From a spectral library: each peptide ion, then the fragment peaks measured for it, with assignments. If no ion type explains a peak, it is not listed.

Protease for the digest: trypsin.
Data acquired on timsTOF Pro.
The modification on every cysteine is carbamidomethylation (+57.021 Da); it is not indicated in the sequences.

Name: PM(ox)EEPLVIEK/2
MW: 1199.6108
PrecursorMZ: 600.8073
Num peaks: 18
276.150 42 y2
310.139 11 b3-64
371.225 12 y3-18
374.135 11 b3
389.241 39 y3
406.125 24 internal M(ox)EE
439.178 21 b4-64
488.301 38 y4
503.173 90 b4
568.807 41 p-64^2+
698.435 100 y6
713.306 85 b6
748.380 15 b7-64
812.391 18 b7
827.482 12 y7
956.525 29 y8
1039.559 11 y9-64
1103.565 14 y9
Certainty: firm

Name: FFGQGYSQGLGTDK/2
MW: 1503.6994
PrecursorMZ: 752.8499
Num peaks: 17
267.143 34 a2
295.138 30 b2
420.205 40 y4
513.235 9 y10^2+
590.306 42 y6
597.270 9 y12-17^2+
670.312 12 y13-18^2+
679.314 46 y13^2+
718.369 16 y7
743.843 12 p-18^2+
744.335 30 p-17^2+
787.389 10 y8-18
805.400 89 y8
968.459 14 y9
1025.476 100 y10
1210.560 34 y12
1211.556 40 y12 isotope
Certainty: firm

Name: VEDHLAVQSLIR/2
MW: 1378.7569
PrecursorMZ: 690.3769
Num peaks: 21
288.200 7 y2
453.204 32 a4
470.304 6 y4-18
481.197 38 b4
488.311 18 y4
495.215 10 internal EDHL
518.810 49 y9^2+
576.322 29 y10^2+
594.282 97 b5
616.375 34 y5
632.338 9 y11-17^2+
640.838 6 y11^2+
665.324 22 b6
681.372 10 p-18^2+
715.436 62 y6
764.385 20 b7
768.450 9 y7-18
786.476 100 y7
899.563 61 y8
1074.559 8 b10-18
1151.636 6 y10
Certainty: firm

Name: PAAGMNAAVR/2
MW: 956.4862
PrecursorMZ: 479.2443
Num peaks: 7
274.182 7 y2
416.258 12 y4
530.295 32 y5
661.339 24 y6
718.356 54 y7
789.399 95 y8
860.430 100 y9
Certainty: firm